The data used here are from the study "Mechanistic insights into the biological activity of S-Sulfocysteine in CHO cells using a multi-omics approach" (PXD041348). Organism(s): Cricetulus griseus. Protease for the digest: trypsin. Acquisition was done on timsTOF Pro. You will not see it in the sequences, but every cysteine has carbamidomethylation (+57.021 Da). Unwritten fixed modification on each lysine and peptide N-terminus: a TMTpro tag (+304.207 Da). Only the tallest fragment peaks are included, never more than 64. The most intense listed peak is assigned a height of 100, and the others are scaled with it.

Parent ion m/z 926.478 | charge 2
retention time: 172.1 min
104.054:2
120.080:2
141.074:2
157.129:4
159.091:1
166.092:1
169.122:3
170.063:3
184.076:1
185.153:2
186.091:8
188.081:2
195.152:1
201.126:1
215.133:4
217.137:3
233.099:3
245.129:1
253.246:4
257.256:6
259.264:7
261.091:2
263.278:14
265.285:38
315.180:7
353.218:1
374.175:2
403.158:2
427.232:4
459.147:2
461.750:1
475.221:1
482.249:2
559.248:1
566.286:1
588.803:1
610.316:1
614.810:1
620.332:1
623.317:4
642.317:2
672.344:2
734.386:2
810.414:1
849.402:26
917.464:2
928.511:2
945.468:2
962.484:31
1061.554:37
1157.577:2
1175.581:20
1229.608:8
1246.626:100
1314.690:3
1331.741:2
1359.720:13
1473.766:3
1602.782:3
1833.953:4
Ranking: {"NNSNDIVNAIMELT": "high"}
Modifications: only the fixed ones; Elemental formula: C71[13C]7H131N19[15N]2O28S; Intensity explained: 56%; Bond coverage: 6 of 13; Protein match: Nascent polypeptide-associated complex subunit alpha (LOC100762735, A0A8C2QLF0); Protein positions: 201-214; Precursor neutral mass: 1850.941 Da
Assigned peaks: 104.054 immonium M, 261.091 int ME, 374.175 int IME, 475.221 y4-H2O, 620.332 b3, 849.402 b5, 917.464 parent-H2O(2+), 945.468 b6-NH3, 962.484 b6, 1061.554 b7, 1157.577 b8-H2O, 1229.608 b9-NH3, 1246.626 b9, 1359.720 b10, 1602.782 b12-NH3